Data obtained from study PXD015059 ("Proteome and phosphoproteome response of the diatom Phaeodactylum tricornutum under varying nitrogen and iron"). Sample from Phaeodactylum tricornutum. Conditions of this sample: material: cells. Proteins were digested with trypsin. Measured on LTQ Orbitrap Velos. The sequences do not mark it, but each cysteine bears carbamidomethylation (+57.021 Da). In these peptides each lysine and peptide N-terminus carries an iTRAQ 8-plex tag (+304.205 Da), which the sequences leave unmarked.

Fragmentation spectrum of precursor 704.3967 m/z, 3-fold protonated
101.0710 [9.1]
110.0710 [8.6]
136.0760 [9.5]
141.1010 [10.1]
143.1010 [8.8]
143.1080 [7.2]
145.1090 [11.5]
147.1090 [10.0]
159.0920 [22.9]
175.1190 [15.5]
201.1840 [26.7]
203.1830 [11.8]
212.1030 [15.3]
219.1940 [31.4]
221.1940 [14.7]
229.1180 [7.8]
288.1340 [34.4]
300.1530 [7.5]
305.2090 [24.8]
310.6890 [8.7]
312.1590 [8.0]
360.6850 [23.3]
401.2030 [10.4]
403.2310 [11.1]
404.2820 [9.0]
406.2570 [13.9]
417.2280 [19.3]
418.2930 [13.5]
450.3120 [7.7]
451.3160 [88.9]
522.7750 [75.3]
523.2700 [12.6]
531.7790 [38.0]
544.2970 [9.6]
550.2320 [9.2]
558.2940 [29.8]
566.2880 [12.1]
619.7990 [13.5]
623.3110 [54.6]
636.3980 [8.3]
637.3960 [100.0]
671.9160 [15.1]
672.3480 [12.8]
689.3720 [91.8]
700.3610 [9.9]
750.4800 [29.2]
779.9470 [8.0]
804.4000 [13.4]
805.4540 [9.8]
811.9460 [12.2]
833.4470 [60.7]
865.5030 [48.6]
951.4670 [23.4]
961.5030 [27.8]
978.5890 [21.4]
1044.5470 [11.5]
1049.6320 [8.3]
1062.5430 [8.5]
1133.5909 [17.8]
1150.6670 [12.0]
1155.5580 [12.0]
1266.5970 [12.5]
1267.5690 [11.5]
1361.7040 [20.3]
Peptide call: TCGPLQTALDLWK
Match probability: 0.99
Next best: none in contention
Modifications: only the fixed ones
Chemical formula: C81[13C]14H155N23[15N]2O26S
Share of listed intensity explained: 47%
From protein: Ribulose bisphosphate carboxylase large chain (rbcL, Q9TK52)
Residues: 456-468
Organism: Phaeodactylum tricornutum
Measured neutral mass: 2110.168 Da
Stretches of unproven order: P4-L5
Explained peaks:
101.0710 [9.1] <immonium Q>
110.0710 [8.6] <unknown>
136.0760 [9.5] <unknown>
141.1010 [10.1] <unknown>
143.1010 [8.8] <unknown>
143.1080 [7.2] <unknown>
145.1090 [11.5] <unknown>
147.1090 [10.0] <unknown>
159.0920 [22.9] <immonium W>
175.1190 [15.5] <unknown>
201.1840 [26.7] <unknown>
203.1830 [11.8] <unknown>
212.1030 [15.3] <unknown>
219.1940 [31.4] <unknown>
221.1940 [14.7] <unknown>
229.1180 [7.8] <internal LD>
288.1340 [34.4] <unknown>
300.1530 [7.5] <internal ALD>
305.2090 [24.8] <intact tag>
310.6890 [8.7] <y2-NH3(2+)>
312.1590 [8.0] <unknown>
360.6850 [23.3] <unknown>
401.2030 [10.4] <internal TALD>
403.2310 [11.1] <unknown>
404.2820 [9.0] <unknown>
406.2570 [13.9] <b1>
417.2280 [19.3] <unknown>
418.2930 [13.5] <unknown>
450.3120 [7.7] <unknown>
451.3160 [88.9] <y1>
522.7750 [75.3] <unknown>
523.2700 [12.6] <unknown>
531.7790 [38.0] <unknown>
544.2970 [9.6] <unknown>
550.2320 [9.2] <unknown>
558.2940 [29.8] <unknown>
566.2880 [12.1] <b2>
619.7990 [13.5] <unknown>
623.3110 [54.6] <b3>
636.3980 [8.3] <unknown>
637.3960 [100.0] <y2>
671.9160 [15.1] <unknown>
672.3480 [12.8] <unknown>
689.3720 [91.8] <unknown>
700.3610 [9.9] <unknown>
750.4800 [29.2] <y3>
779.9470 [8.0] <unknown>
804.4000 [13.4] <unknown>
805.4540 [9.8] <a5>
811.9460 [12.2] <unknown>
833.4470 [60.7] <b5>
865.5030 [48.6] <y4>
951.4670 [23.4] <unknown>
961.5030 [27.8] <b6>
978.5890 [21.4] <y5>
1044.5470 [11.5] <b7-H2O>
1049.6320 [8.3] <y6>
1062.5430 [8.5] <b7>
1133.5909 [17.8] <b8>
1150.6670 [12.0] <y7>
1155.5580 [12.0] <unknown>
1266.5970 [12.5] <unknown>
1267.5690 [11.5] <unknown>
1361.7040 [20.3] <b10>